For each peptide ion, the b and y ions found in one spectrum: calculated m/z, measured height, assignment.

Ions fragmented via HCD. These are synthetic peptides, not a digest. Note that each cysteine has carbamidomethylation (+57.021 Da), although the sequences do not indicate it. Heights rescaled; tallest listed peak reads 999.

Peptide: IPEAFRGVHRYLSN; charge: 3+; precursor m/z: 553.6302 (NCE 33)
(133.06 62) "y1"
(211.14 26) "b2"
(220.09 19) "y2"
(395.20 15) "y6²⁺"
(473.25 5) "y8²⁺"
(551.30 11) "y9²⁺"
(624.83 37) "y10²⁺"
(652.34 57) "y5"
(660.35 338) "y11²⁺"
(663.86 23) "b11²⁺"
(714.39 7) "b6"
(720.40 5) "b12²⁺"
(724.87 558) "y12²⁺"
(763.91 8) "b13²⁺"
(773.40 999) "y13²⁺"
(789.40 16) "y6"
(945.49 13) "y8"

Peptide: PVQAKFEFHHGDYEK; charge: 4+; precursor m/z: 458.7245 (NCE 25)
(147.11 381) "y1"
(197.13 285) "b2"
(262.66 34) "b5²⁺"
(276.16 42) "y2"
(325.19 218) "b3"
(336.20 46) "b6²⁺"
(374.67 720) "y6²⁺"
(396.22 151) "b4"
(400.72 25) "b7²⁺"
(407.88 96) "b10³⁺"
(426.88 48) "b11³⁺"
(436.86 174) "y10³⁺"
(439.22 173) "y3"
(443.20 42) "y7²⁺"
(465.23 209) "b12³⁺"
(479.56 24) "y11³⁺"
(503.24 66) "y12³⁺"
(516.73 237) "y8²⁺"
(519.58 100) "b13³⁺"
(524.32 72) "b5"
(542.78 232) "b9²⁺"
(545.92 399) "y13³⁺"
(554.25 33) "y4"
(562.60 232) "b14³⁺"
(578.95 999) "y14³⁺"
(581.25 212) "y9²⁺"
(611.27 411) "y5"
(611.31 34) "b10²⁺"
(654.79 489) "y10²⁺"
(697.34 149) "b12²⁺"
(718.83 62) "y11²⁺"
(748.33 126) "y6"
(754.35 176) "y12²⁺"
(778.87 121) "b13²⁺"
(885.38 21) "y7"
(947.50 26) "b8"

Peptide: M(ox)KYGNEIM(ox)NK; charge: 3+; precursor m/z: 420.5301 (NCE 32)
(147.11 254) "y1"
(261.16 316) "y2"
(276.14 122) "b2"
(408.19 999) "y3"
(439.20 67) "b3"
(496.22 148) "b4"
(521.28 376) "y4"
(610.27 73) "b5"
(650.32 95) "y5"
(739.31 58) "b6"
(821.38 38) "y7"

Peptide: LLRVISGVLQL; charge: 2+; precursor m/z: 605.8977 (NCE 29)
(132.10 29) "y1"
(227.18 6) "b2"
(260.16 231) "y2"
(370.24 30) "b7²⁺"
(373.24 87) "y3"
(383.28 27) "b3"
(419.78 130) "b8²⁺"
(476.32 70) "b9²⁺"
(482.34 18) "b4"
(529.33 3) "y5"
(540.35 25) "b10²⁺"
(595.43 99) "b5"
(616.37 11) "y6"
(682.46 47) "b6"
(739.48 136) "b7"
(838.55 999) "b8"
(951.63 685) "b9"
(984.62 13) "y9"
(1079.69 70) "b10"
(1097.70 5) "y10"